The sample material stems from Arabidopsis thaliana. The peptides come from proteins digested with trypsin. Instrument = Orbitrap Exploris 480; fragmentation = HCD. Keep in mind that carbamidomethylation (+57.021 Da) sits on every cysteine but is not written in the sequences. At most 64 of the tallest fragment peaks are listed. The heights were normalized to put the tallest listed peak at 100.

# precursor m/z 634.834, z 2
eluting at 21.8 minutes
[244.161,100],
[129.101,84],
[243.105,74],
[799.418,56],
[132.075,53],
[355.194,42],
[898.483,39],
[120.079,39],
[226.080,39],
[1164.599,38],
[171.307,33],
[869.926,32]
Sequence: NQQVQNIAEPK (prob. 0.90)
Chemical formula: C53H89N17O19
Theoretical neutral mass: 1267.6521 Da
Matched intensity: 69%
Bonds covered: 4 of 10
Order not shown by the fragments: N1-Q2, Q5-E9, P10-K11
Fragment annotation: y2 +PK at 244.16 | y7 at 799.42 | y8 +V at 898.48 | b2 +NQ at 243.11 | y1-18 at 129.10 | y3-18 at 355.19 | b2-17 at 226.08